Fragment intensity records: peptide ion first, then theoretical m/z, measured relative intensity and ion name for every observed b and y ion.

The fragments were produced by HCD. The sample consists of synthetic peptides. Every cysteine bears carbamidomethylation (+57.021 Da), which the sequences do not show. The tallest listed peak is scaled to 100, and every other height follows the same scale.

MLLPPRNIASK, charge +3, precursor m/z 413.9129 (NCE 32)
147.113	10 y1
234.145	12 y2
245.132	20 b2
305.182	3 y3
358.216	2 b3
393.235	8 y7^2
441.761	100 y8^2
498.303	24 y9^2
552.321	2 b5
554.846	3 y10^2
688.410	1 y6
708.423	2 b6
785.463	27 y7
882.516	22 y8

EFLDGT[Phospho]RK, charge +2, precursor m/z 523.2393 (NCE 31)
147.113	18 y1
277.118	100 b2
303.214	21 y2
328.642	5 y5^2
385.184	17 y6^2
390.202	8 b3
458.718	10 y7^2
505.229	7 b4
541.249	23 y4
656.276	40 y5
769.360	43 y6
916.429	3 y7

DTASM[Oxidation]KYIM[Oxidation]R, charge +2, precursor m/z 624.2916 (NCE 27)
175.119	17 y1
217.082	20 b2
288.119	11 b3
322.154	13 y2
363.702	2 y5^2
375.151	14 b4
435.238	19 y3
437.220	12 y6^2
480.736	54 y7^2
516.254	69 y8^2
522.186	5 b5
566.778	100 y9^2
598.302	52 y4
650.281	6 b6
726.397	31 y5
813.345	9 b7
873.432	13 y6
926.429	5 b8
960.464	19 y7
1031.501	8 y8
1073.464	3 b9

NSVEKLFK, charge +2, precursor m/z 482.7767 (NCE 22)
147.113	42 y1
202.082	75 b2
294.181	28 y2
301.151	30 b3
382.239	21 y6^2
407.265	15 y3
425.755	92 y7^2
430.193	15 b4
535.360	23 y4
558.288	5 b5
664.403	80 y5
671.372	16 b6
763.471	100 y6
818.441	29 b7
850.503	20 y7

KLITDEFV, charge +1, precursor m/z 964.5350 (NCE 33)
118.086	6 y1
242.186	27 b2
265.155	21 y2
355.270	100 b3
394.197	3 y3
456.318	39 b4
571.345	71 b5
610.272	6 y5
700.388	63 b6
723.356	5 y6
847.456	52 b7

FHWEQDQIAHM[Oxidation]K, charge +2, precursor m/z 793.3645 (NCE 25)
285.135	100 b2
294.148	17 y2
431.207	14 y3
471.214	27 b3
502.244	16 y4
600.257	10 b4
615.328	6 y5
646.794	4 b10^2
651.301	17 y10^2
719.830	30 y11^2
720.312	24 b11^2
728.315	7 b5
743.387	9 y6
843.342	13 b6
858.414	8 y7
971.401	5 b7
986.472	12 y8
1084.485	12 b8
1115.515	18 y9
1155.522	13 b9
1292.581	8 b10
1301.594	65 y10

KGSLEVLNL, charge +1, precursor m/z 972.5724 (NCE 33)
186.124	7 b2
246.145	9 y2
273.156	12 b3
386.240	29 b4
515.282	76 b5
614.351	100 b6
727.435	69 b7
841.478	22 b8